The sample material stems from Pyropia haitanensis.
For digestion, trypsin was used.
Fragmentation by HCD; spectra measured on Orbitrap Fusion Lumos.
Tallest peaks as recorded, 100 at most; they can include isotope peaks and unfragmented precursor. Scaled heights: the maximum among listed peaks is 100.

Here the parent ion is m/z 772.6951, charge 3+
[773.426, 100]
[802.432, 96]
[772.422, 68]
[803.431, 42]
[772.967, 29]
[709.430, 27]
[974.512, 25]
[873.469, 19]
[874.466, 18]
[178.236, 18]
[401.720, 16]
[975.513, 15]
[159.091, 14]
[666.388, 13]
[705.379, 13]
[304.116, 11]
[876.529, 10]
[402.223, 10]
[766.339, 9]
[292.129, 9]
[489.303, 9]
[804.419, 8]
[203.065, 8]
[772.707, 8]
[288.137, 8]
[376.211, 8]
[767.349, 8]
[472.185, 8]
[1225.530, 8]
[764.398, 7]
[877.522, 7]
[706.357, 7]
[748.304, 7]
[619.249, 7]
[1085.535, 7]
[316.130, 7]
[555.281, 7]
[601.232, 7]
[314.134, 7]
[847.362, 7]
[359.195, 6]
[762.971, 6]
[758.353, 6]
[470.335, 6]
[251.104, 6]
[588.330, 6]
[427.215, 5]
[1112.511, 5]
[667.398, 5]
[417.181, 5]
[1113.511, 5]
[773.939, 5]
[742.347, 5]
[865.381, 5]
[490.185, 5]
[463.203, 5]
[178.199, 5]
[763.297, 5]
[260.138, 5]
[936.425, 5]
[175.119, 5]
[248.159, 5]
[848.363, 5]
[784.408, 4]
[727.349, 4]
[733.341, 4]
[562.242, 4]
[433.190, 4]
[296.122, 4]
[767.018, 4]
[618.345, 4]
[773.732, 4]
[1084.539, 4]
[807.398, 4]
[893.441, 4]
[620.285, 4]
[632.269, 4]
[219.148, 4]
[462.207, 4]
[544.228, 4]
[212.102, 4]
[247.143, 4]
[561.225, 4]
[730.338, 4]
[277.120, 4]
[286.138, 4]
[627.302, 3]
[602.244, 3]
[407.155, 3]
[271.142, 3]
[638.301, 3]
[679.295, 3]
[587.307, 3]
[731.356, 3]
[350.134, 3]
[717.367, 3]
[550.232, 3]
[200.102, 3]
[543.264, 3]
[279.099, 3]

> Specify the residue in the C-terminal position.
Residue: lysine (K).

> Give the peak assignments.
248.159	y2
489.303	y4
618.345	y5
705.379	y6
802.432	y7
401.720	y7++
873.469	y8
974.512	y9
203.065	b2
304.116	b3
490.185	b4
865.381	b7
936.425	b8
359.195	y3-NH3
784.408	y7-H2O
1085.535	y10-NH3
472.185	b4-H2O
601.232	b5-H2O
748.304	b6-H2O
847.362	b7-H2O
767.018	p-NH3+++
219.148	FV-CO internal
247.143	FV internal
251.104	DY-CO internal
260.138	TW-CO internal
277.120	EF internal
279.099	DY internal
286.138	VAD internal
288.137	TW internal
292.129	YQ internal
296.122	PSE-H2O internal
314.134	PSE internal
316.130	WE internal
350.134	ADY internal
407.155	DYQ internal
555.281	PSELQ internal
159.091	immonium W
402.223	y7++ iso1
767.349	p-NH3+++ iso1
803.431	y7 iso1
848.363	b7-H2O iso1
874.466	y8 iso1
975.513	y9 iso1

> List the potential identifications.
SDTWEFVADYQTAPSELQTK
Match confidence: near certain, 99%
Could also be: none

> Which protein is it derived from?
Uncharacterized protein (I4F81_003668, A0ACC3BTQ0, Pyropia yezoensis), residues 166 to 185.

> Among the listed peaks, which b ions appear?
b2, b3, b4, b7 and b8.

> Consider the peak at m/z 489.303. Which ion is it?
m/z 489.303: y4, the last 4 residues (LQTK), charge 1+.

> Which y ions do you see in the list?
y2, y4, y5, y6, y7, y8 and y9.